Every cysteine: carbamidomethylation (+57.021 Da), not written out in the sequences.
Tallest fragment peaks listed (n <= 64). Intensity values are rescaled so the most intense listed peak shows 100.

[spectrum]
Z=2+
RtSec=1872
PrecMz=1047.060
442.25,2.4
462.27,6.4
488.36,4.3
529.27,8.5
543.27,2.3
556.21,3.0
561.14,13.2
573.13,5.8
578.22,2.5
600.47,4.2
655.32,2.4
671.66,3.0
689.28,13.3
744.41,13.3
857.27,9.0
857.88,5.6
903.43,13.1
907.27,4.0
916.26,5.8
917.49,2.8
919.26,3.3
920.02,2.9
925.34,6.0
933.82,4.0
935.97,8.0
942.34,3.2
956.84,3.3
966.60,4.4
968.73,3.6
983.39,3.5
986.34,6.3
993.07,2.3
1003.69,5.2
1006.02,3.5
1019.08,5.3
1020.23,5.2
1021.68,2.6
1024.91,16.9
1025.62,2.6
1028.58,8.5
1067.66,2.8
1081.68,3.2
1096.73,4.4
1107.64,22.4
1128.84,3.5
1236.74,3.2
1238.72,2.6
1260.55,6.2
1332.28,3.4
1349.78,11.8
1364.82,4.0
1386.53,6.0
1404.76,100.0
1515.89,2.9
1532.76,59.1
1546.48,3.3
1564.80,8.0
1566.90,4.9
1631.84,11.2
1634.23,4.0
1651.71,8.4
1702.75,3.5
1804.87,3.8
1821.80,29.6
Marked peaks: 442.25 y4 | 462.27 b4 | 529.27 y5 | 543.27 b5-18 | 561.14 b5 | 600.47 y6 | 689.28 b6 | 744.41 y8 | 857.27 y9 | 986.34 b9 | 1107.64 y11 | 1236.74 b11 | 1349.78 b12 | 1404.76 y14 | 1515.89 y15-17 | 1532.76 y15 | 1564.80 b15 | 1631.84 y16 | 1651.71 b16 | 1702.75 y17 | 1804.87 b18-17 | 1821.80 b18
Likeliest peptide: YVQAVQPTVSYIGSASAVPR (0.99)
Modifications: none | Chemical formula: C94H149N25O29 | Matched intensity: 64% | Bond coverage: 11 of 19

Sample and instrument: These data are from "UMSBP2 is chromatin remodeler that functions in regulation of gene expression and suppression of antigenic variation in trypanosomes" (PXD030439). The material is from Trypanosoma brucei. Sample conditions: material: cell lysate; treatment: affinity pull-down with TbUMSBP2 bait; extract: high-salt eluate, SDS-PAGE gel band, tryptic digest. The peptides result from digestion with trypsin. Spectra were recorded on LTQ Orbitrap using CID fragmentation. Low-resolution MS/MS; allow 0.5 m/z on fragment masses.